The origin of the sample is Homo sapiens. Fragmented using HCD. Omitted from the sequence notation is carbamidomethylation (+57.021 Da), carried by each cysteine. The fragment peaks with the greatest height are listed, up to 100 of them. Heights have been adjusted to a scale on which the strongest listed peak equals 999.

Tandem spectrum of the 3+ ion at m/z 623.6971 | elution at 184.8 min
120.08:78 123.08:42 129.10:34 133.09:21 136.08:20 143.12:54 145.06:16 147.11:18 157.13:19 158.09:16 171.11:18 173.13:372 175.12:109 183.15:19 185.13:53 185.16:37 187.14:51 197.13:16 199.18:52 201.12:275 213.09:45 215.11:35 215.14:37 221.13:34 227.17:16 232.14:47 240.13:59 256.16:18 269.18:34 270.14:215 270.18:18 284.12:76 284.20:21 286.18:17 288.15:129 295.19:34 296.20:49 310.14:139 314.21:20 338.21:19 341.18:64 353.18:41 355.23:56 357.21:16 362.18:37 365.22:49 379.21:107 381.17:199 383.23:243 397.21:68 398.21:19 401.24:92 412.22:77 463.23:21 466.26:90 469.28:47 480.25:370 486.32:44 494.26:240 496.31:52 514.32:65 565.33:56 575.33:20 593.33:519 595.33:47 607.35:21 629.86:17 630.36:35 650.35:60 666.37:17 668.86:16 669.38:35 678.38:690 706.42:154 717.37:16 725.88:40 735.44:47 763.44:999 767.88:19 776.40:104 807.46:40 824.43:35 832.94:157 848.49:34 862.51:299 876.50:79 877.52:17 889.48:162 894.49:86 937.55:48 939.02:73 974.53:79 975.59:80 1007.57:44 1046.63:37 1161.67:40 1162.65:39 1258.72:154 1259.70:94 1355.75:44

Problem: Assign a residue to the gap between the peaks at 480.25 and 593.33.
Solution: Gap of 113.08 observed, consistent with residue mass 113.08 for leucine or isoleucine (L/I).

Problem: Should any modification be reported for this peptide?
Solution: No modifications to list.

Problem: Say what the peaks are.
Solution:
- y1, 175.12
- y2, 232.14
- y3, 379.21
- y4, 480.25
- y5, 593.33
- y6, 706.42
- y7, 763.44
- y8, 862.51
- y9, 975.59
- y10, 1046.63
- y12, 1258.72
- y12(2+), 629.86
- y13, 1355.75
- y13(2+), 678.38
- b2, 201.12
- b3, 288.15
- b4, 401.24
- b5, 514.32
- b9, 894.49
- b10, 1007.57
- y1-17, 158.09
- y2-17, 215.11
- y3-17, 362.18
- y4-17, 463.23
- y5-18, 575.33
- y13-18(2+), 669.38
- b3-18, 270.14
- b4-18, 383.23
- b5-18, 496.31
- a2, 173.13
- a5, 486.32
- internal GL-28, 143.12
- internal AL-28, 157.13
- internal GL, 171.11
- internal AL, 185.13
- internal IT-28, 187.14
- internal IT-18, 197.13
- internal LL-28, 199.18
- internal PD, 213.09
- internal IT, 215.14
- internal LL, 227.17
- internal PDA, 284.12
- internal ALV, 284.20
- internal LSL-18, 296.20
- internal PPD, 310.14
- internal LSL, 314.21
- internal PPDA, 381.17
- internal PDAL, 397.21
- internal PPDAL, 494.26
- immonium F, 120.08

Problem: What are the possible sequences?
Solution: SLSLLPPDALVGLITFGR
Confidence: 0.99

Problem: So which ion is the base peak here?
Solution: You are looking at y7 at m/z 763.44, which corresponds to the last 7 residues (GLITFGR), charge 1+.

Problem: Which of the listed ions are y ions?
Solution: y1, y2, y3, y4, y5, y6, y7, y8, y9, y10, y12 and y13.

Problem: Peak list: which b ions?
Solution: b2, b3, b4, b5, b9 and b10.